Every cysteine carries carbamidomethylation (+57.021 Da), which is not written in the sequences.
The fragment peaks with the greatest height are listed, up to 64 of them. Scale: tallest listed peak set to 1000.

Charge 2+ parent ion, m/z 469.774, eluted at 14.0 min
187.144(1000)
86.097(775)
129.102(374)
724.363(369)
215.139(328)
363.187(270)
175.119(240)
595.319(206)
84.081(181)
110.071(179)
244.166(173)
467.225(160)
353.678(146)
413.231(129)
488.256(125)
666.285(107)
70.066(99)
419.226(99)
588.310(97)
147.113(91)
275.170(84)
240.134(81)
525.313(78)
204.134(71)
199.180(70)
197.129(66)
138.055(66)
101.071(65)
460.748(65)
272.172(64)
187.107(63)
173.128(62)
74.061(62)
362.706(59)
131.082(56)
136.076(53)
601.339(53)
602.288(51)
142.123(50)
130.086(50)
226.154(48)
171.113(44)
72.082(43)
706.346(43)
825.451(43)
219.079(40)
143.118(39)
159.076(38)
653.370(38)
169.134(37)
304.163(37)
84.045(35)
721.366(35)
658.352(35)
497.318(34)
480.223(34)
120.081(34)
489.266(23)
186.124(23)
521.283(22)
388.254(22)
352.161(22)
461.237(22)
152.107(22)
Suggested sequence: LTAQHIAGK 99%
Molecular formula: C41H71N13O12
Monoisotopic mass: 937.5345 Da
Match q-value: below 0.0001
Neutral mass: 937.533 Da
Residues whose order the peaks leave open: none
Fragment annotation:
m/z 147.113: y1
m/z 204.134: y2
m/z 275.170: y3
m/z 388.254: y4
m/z 525.313: y5
m/z 653.370: y6
m/z 362.706: y7^2
m/z 825.451: y8
m/z 413.231: y8^2
m/z 215.139: b2
m/z 129.102: y1-18
m/z 130.086: y1-17
m/z 186.124: y2-18
m/z 187.107: y2-17
m/z 197.129: b2-18
m/z 187.144: a2
m/z 74.061: imm(T)
m/z 84.045: imm(Q-17)
m/z 84.081: imm(K-17)
m/z 86.097: imm(L/I)
m/z 101.071: imm(Q)
m/z 110.071: imm(H)

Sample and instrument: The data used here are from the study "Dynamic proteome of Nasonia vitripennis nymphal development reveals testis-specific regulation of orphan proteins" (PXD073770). Organism of origin: Nasonia vitripennis. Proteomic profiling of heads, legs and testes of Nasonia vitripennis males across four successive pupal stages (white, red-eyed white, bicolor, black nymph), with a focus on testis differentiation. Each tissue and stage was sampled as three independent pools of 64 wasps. For digestion, trypsin was used. Instrument: Q Exactive HF.